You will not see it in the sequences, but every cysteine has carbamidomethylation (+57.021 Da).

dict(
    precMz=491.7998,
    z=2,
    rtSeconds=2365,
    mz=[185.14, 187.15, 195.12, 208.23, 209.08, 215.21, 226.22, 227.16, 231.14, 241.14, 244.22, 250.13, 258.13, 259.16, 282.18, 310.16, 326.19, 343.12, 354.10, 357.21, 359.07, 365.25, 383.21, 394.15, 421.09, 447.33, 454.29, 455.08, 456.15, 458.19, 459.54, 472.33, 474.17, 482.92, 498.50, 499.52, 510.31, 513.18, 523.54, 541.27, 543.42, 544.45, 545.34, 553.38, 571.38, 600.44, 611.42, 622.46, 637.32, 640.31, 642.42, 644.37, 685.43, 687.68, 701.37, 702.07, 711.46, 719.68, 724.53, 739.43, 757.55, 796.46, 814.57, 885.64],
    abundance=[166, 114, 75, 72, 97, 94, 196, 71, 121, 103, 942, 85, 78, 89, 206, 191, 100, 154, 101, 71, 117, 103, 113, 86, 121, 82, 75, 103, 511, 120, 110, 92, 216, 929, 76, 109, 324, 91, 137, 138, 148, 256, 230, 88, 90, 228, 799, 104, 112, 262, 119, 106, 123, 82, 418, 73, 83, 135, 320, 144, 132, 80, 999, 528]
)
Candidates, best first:
1) PALTSAVVPK (confident)
Chemical formula: C45H79N11O13
Precursor error: -0.8 ppm
Intensity explained: 45%
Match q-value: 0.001
Species: Mus musculus
Order not fixed by the main ion series: S5-A6, P9-K10
Peak annotations:
y2-H2O: 226.22
y2: 244.22
b3: 282.18
y3-NH3: 326.19
y3: 343.12
b4-H2O: 365.25
b4: 383.21
parent-H2O++: 482.92
b6: 541.27
y6: 600.44
b7: 640.31
y7: 701.37
b8: 739.43
y8-H2O: 796.46
y8: 814.57
y9: 885.64

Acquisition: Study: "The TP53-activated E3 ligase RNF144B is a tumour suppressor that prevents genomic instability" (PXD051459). organism=Mus musculus. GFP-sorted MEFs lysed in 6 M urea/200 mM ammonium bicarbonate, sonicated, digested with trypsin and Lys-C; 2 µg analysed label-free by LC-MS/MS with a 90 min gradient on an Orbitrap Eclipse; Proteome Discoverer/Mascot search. Conditions of this sample: material: oncogene-expressing (E1A, HRas G12V) mouse embryonic fibroblasts; genotype: control shRNA (Renilla); medium: DMEM with 10% FBS. Proteins were digested with trypsin. Mass spectrometer Orbitrap Eclipse, fragmentation HCD. The fragment scans are low resolution (about ±0.5 m/z).